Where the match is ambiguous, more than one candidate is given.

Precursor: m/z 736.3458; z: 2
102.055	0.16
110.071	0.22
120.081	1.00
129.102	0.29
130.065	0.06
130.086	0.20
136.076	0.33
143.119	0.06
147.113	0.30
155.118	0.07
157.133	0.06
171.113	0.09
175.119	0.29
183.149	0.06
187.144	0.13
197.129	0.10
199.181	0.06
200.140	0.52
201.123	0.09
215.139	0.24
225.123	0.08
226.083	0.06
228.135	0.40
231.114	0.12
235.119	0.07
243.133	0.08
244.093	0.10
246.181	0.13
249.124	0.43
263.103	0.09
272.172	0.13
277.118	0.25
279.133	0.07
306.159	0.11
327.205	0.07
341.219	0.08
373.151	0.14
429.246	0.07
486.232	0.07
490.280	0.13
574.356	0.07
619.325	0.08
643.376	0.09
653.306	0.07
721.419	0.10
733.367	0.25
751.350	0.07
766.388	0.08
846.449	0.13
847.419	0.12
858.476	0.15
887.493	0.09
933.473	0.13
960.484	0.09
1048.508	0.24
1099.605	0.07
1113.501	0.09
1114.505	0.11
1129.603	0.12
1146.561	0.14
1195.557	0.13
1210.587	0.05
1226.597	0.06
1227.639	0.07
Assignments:
| m/z | ion |
|---|---|
| 102.055 | a1 |
| 120.081 | imm. F |
| 175.119 | y1 |
| 249.124 | a2 |
| 277.118 | b2 |
| 306.159 | y2 |
| 490.280 | y4 |
| 619.325 | y5 |
| 733.367 | y6 |
| 846.449 | y7 |
| 933.473 | y8 |
| 1048.508 | y9 |
Proposed peptide: EFFDSLNEAIMR 0.99
Modified residues: none | Monoisotopic mass: 1470.6813 Da | Precursor error: -2.9 ppm | Matched intensity: 33% | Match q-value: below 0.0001 | Organism: Mus musculus

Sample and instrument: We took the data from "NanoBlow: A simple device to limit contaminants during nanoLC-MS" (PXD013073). The sample under study is from Mus musculus. Recorded for this sample: material: brain tryptic digest; dose: 100 ng peptide injected. The sample was digested using trypsin. The instrument in this experiment was Q Exactive; ions were fragmented by HCD.